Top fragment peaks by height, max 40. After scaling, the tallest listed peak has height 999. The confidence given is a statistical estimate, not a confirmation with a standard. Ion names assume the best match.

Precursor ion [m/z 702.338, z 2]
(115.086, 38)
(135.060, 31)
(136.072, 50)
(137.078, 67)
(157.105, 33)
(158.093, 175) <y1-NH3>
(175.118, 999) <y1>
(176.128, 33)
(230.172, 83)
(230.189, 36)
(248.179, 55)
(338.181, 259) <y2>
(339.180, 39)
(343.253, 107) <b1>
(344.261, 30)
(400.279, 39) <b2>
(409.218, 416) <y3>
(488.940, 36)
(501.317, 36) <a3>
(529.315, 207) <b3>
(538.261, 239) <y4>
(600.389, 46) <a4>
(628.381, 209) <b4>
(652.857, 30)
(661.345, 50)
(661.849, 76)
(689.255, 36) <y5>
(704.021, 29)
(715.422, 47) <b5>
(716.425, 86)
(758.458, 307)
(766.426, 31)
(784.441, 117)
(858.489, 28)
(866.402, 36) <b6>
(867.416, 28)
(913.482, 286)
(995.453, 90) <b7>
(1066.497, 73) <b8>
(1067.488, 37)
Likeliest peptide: (+229.16)-LGEVSC(+47.98)EAYR (90%)
PTMs: a TMT 6/10/11-plex tag on the N-terminus and trioxidation on C6
Share of listed intensity explained: 65%
Bond coverage: 9 of 9
Neutral mass: 1402.661 Da
Residues whose order the peaks leave open: none

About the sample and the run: EVs isolated from culture medium; proteins extracted with an exosome protein kit, reduced with DTT, alkylated with iodoacetamide, trypsin digested, C18 desalted, TMT labelled, HPLC fractionated, LC-MS/MS, MaxQuant. Recorded for this sample: organism: Haematococcus pluvialis; material: extracellular vesicles from culture medium; treatment: high light (350 µmol/m2/s) and sodium acetate (45 mM) stress; extract: exosome protein extraction kit, tryptic peptides; method: TMT labelling, HPLC fractionation, LC-MS/MS. The sample was digested using trypsin.